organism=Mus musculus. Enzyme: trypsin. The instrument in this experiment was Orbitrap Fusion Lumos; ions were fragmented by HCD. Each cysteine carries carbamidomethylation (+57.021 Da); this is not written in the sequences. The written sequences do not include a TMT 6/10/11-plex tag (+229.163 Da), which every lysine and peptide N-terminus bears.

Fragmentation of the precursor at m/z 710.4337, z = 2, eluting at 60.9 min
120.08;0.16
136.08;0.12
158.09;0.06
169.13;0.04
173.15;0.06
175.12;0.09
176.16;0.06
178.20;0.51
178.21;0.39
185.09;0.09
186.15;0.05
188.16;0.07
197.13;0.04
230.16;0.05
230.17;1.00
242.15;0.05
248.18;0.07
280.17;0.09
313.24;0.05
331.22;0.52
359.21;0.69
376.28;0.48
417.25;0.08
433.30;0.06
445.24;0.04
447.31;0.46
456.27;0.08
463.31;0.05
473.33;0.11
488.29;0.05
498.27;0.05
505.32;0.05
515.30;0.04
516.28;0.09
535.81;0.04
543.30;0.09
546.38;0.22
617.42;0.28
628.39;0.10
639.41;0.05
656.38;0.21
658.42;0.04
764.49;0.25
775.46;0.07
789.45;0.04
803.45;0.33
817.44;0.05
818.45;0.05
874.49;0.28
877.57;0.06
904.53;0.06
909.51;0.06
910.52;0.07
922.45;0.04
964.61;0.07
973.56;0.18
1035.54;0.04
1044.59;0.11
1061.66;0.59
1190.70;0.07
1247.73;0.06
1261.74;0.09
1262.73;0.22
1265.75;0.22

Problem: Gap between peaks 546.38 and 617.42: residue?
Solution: The interval measures 71.04 and matches alanine (A), residue mass 71.04.

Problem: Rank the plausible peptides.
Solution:
#1 EPSLFAVAK | very high, 99%

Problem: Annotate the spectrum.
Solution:
* 120.08 = immonium F
* 185.09 = internal PS
* 230.17 = tag ion
* 242.15 = internal AVA
* 331.22 = a1
* 359.21 = b1
* 376.28 = y1
* 445.24 = internal PSLF
* 447.31 = y2
* 456.27 = b2
* 515.30 = a3
* 516.28 = internal PSLFA
* 543.30 = b3
* 546.38 = y3
* 617.42 = y4
* 628.39 = a4
* 656.38 = b4
* 764.49 = y5
* 775.46 = a5
* 803.45 = b5
* 874.49 = b6
* 877.57 = y6
* 964.61 = y7
* 973.56 = b7
* 1044.59 = b8
* 1061.66 = y8

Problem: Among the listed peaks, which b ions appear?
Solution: b1, b2, b3, b4, b5, b6, b7 and b8.

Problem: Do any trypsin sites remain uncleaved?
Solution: None were missed.

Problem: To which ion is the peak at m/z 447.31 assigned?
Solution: The ion at m/z 447.31 is y2, corresponding to the last 2 residues (AK), charge 1+.